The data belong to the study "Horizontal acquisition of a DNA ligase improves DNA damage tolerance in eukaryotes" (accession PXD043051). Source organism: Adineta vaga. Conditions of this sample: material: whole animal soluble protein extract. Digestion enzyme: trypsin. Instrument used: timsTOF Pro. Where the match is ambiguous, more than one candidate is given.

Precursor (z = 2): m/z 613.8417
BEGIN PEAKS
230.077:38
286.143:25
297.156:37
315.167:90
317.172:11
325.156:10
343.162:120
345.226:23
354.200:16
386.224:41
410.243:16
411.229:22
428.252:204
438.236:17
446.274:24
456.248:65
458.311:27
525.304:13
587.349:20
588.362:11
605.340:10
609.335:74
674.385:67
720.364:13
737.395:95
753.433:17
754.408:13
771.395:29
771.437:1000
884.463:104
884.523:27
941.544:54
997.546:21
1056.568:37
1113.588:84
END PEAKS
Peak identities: 230.077 = int(GDG), 286.143 = b3, 315.167 = a4, 325.156 = b4-18, 343.162 = b4, 345.226 = y3, 386.224 = y7^2+, 428.252 = a5, 438.236 = b5-18, 456.248 = b5, 458.311 = y4, 587.349 = y5, 674.385 = y6, 753.433 = y7-18, 754.408 = y7-17, 771.437 = y7, 884.523 = y8, 941.544 = y9, 1056.568 = y10, 1113.588 = y11
Best match: IGDGLPSELGIR [0.99]
Modifications: none; Monoisotopic mass: 1225.6667 Da; Intensity explained: 80%; Backbone bonds with an ion: 9 of 11; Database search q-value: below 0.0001; Observed mass: 1225.669 Da